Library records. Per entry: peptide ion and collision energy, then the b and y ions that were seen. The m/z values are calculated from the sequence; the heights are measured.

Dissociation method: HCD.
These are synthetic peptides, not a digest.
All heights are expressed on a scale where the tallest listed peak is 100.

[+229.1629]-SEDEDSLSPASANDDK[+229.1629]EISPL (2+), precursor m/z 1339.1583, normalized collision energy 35
229.155;9 "y2"
316.187;3 "y3"
317.202;13 "b1"
446.245;16 "b2"
561.272;68 "b3"
690.314;18 "b4"
805.341;100 "b5"
892.373;45 "b6"
915.571;40 "y6"
1005.457;44 "b7"
1030.598;20 "y7"
1060.505;19 "b16^2"
1092.489;64 "b8"
1116.539;10 "y19^2"
1125.026;64 "b17^2"
1145.625;6 "y8"
1181.061;1 "y20^2"
1181.569;29 "b18^2"
1225.085;25 "b19^2"
1259.668;11 "y9"
1260.579;17 "b10"
1273.611;2 "b20^2"
1347.611;5 "b11"
1417.737;8 "y11"
1488.774;2 "y12"
1532.691;2 "b13"
1585.827;18 "y13"
1647.718;6 "b14"
1672.859;7 "y14"
1762.745;7 "b15"
1872.975;3 "y16"

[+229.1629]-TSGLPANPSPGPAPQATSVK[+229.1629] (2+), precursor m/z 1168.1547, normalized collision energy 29
331.218;5 "b1"
376.276;29 "y1"
418.250;5 "b2"
475.271;14 "b3"
475.344;5 "y2"
562.376;14 "y3"
588.355;100 "b4"
641.372;19 "y11^2"
663.424;10 "y4"
685.408;5 "b5"
733.414;14 "y13^2"
734.461;10 "y5"
756.445;24 "b6"
870.488;90 "b7"
874.481;33 "y16^2"
959.572;52 "y7"
967.541;5 "b8"
1054.573;57 "b9"
1127.662;14 "y9"
1184.684;14 "y10"
1208.647;10 "b11"
1281.736;100 "y11"
1368.768;10 "y12"
1376.737;19 "b13"
1465.821;76 "y13"
1579.864;14 "y14"
1747.954;43 "y16"

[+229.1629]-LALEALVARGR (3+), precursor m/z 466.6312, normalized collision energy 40
175.119;22 "y1"
194.624;2 "y3^2"
230.143;7 "y4^2"
232.140;21 "y2"
279.677;15 "y5^2"
336.219;13 "y6^2"
343.254;28 "b1"
371.738;98 "y7^2"
388.242;4 "y3"
414.291;76 "b2"
436.259;10 "y8^2"
459.279;20 "y4"
492.801;17 "y9^2"
527.375;72 "b3"
528.320;48 "y10^2"
558.347;22 "y5"
583.877;7 "b9^2"
612.387;12 "b10^2"
656.418;100 "b4"
671.431;10 "y6"
727.455;71 "b5"
742.468;10 "y7"
840.539;17 "b6"
871.511;7 "y8"
984.595;4 "y9"
1055.632;3 "y10"

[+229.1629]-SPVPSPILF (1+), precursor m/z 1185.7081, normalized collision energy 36
279.170;8 "y2"
317.202;47 "b1"
414.255;11 "b2"
489.307;16 "y4"
513.323;100 "b3"
576.339;3 "y5"
610.376;4 "b4"
673.392;11 "y6"
697.408;25 "b5"
794.461;2 "b6"
869.513;2 "y8"
907.545;14 "b7"
1020.629;5 "b8"

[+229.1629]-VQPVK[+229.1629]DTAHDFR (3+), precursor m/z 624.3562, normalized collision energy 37
175.119;23 "y1"
322.187;100 "y2"
329.239;18 "b1"
437.214;2 "y3"
457.297;21 "b2"
505.842;2 "b5^2"
554.350;1 "b3"
563.355;18 "b6^2"
574.273;1 "y4"
609.825;2 "y8^2"
613.879;7 "b7^2"
645.310;2 "y5"
649.398;12 "b8^2"
653.418;3 "b4"
707.886;9 "y10^2"
717.927;4 "b9^2"
746.358;14 "y6"
771.915;3 "y11^2"
775.441;30 "b10^2"
861.385;3 "y7"

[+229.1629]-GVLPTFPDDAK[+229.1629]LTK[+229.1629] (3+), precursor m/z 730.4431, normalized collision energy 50
287.192;95 "b1"
376.276;17 "y1"
386.260;100 "b2"
477.323;17 "y2"
499.344;50 "b3"
509.855;4 "y5^2"
567.368;1 "y6^2"
590.407;11 "y3"
596.397;3 "b4"
673.408;1 "y8^2"
697.445;7 "b5"
844.513;2 "b6"
1018.703;2 "y5"
1171.620;1 "b9"

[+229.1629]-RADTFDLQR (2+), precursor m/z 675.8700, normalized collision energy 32
175.119;50 "y1"
386.271;15 "b1"
416.262;100 "y3"
468.243;25 "b6^2"
572.335;35 "b3"
588.814;15 "b8^2"
779.405;35 "y6"
894.432;5 "y7"
935.478;80 "b6"
965.469;20 "y8"
1048.562;5 "b7"
1176.621;20 "b8"